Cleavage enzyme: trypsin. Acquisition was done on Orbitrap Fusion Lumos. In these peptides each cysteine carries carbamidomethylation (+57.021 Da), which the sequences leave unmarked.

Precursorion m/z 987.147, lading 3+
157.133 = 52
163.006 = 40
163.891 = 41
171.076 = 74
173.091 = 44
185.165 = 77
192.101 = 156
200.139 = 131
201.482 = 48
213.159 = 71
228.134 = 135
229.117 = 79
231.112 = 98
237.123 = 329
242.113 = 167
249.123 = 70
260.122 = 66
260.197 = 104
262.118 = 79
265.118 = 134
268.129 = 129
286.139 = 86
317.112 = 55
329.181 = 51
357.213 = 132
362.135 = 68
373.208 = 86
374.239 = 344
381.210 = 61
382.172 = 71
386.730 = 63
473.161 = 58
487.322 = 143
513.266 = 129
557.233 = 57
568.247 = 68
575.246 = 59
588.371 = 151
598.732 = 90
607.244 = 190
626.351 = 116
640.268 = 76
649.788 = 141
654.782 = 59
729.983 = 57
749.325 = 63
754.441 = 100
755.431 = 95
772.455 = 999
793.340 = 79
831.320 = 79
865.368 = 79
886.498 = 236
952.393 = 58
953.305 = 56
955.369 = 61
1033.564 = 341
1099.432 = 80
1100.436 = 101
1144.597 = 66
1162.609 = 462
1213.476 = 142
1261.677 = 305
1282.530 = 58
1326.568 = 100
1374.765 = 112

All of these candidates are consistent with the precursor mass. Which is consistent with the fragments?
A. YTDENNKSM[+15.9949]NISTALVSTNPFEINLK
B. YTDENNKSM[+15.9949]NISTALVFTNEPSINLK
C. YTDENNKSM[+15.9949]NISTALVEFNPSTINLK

The peptide is YTDENNKSM[+15.9949]NISTALVEFNPSTINLK (C).

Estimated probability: 99%
Annotated peaks:
ion	m/z
TA internal	173.091
LV-CO internal	185.165
NI-CO internal	200.139
LV internal	213.159
NI internal	228.134
VE internal	229.117
a2	237.123
STA-H2O internal	242.113
STA internal	260.122
y2	260.197
FN internal	262.118
b2	265.118
PST-H2O internal	268.129
PST internal	286.139
TIN internal	329.181
y3-NH3	357.213
b3-H2O	362.135
ISTA internal	373.208
y3	374.239
y7++	386.730
DENN internal	473.161
y4	487.322
PSTIN internal	513.266
y5	588.371
b10-NH3++	598.732
b10++	607.244
PSTINL internal	626.351
b11-H2O++	654.782
y7-H2O	754.441
y7-NH3	755.431
y7	772.455
b14++	793.340
b7	865.368
y8	886.498
b8	952.393
y9	1033.564
b9	1099.432
b9 M+1	1100.436
y10-H2O	1144.597
y10	1162.609
b10	1213.476
y11	1261.677
b11	1326.568
y12	1374.765